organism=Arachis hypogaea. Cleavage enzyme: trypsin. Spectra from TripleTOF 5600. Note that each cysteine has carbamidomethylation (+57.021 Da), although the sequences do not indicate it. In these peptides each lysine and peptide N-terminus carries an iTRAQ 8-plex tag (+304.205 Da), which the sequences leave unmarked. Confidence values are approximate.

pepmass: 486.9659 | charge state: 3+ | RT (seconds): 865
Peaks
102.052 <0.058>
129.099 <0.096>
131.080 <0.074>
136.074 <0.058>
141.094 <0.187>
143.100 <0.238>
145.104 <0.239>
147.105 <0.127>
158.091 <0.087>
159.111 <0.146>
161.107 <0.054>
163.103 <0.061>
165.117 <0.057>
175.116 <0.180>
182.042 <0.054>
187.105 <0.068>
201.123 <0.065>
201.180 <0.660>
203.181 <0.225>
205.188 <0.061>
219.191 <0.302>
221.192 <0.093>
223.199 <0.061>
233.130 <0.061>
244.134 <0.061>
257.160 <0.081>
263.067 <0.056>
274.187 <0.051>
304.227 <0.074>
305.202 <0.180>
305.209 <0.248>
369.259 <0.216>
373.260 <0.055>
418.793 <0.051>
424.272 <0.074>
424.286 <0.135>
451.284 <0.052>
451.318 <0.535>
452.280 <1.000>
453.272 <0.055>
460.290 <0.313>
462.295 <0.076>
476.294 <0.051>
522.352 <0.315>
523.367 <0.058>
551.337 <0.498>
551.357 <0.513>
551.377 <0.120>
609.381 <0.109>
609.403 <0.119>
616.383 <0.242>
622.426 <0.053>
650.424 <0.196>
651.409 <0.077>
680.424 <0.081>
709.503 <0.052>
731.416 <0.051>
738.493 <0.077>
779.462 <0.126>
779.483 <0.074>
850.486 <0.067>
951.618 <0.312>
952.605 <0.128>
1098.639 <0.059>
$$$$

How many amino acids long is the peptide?
Residue count: 8.

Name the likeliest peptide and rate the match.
{"FVVEASAK": "99%"}

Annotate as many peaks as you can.
  305.202 y3++
  424.286 a1
  451.318 y1
  452.280 b1
  522.352 y2
  551.357 b2
  609.381 y3
  622.426 a3
  650.424 b3
  680.424 y4
  779.462 b4
  850.486 b5

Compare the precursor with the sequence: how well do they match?
The theoretical value, m/z 486.9641, yields a relative error of +3.8 ppm.

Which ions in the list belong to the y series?
y1, y2, y3 and y4.